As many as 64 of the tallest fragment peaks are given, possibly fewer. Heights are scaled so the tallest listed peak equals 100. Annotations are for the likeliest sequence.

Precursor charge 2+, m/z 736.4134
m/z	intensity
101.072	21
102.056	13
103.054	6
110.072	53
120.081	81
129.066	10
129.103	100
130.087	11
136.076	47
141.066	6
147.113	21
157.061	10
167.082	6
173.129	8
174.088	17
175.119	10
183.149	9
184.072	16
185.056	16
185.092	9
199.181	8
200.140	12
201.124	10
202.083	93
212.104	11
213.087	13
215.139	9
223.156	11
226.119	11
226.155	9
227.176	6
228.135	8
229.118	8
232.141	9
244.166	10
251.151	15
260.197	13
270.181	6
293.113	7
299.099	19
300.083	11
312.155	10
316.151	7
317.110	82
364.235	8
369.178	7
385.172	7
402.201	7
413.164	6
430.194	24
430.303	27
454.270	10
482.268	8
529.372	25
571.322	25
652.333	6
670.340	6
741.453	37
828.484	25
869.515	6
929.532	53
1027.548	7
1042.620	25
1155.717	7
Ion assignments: 129.103 y1-H2O; 130.087 y1-NH3; 147.113 y1; 167.082 SP-H2O internal; 174.088 a2; 184.072 b2-H2O; 185.056 b2-NH3; 185.092 SP internal; 199.181 LL-CO internal; 201.124 DL-CO internal; 202.083 b2; 213.087 PD internal; 215.139 LT internal; 227.176 LL internal; 229.118 DL internal; 260.197 y2; 270.181 VGL internal; 299.099 b3-H2O; 300.083 b3-NH3; 312.155 PDV internal; 316.151 SDL internal; 317.110 b3; 369.178 PDVG internal; 402.201 a4; 413.164 b4-NH3; 430.194 b4; 430.303 y4; 529.372 y5; 741.453 y7; 828.484 y8; 929.532 y9; 1042.620 y10
Assignment: NSDLLTSPDVGLLK 90%
Formula: C64H110N16O23; Theoretical neutral mass: 1470.7930 Da; Precursor error: +13.1 ppm; Bond coverage: 10 of 13; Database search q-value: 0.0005; Organism: Homo sapiens

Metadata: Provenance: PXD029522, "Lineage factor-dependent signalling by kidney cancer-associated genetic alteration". The sample comes from Homo sapiens. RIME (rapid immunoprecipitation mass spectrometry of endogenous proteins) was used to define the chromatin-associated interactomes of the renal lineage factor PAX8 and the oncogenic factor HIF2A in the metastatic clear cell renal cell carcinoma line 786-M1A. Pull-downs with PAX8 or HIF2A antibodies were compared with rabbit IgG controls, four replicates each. Conditions of this sample: material: cells; health: clear cell renal cell carcinoma; treatment: anti-PAX8 pull-down. The peptides result from digestion with trypsin. Instrument: Q Exactive, HCD.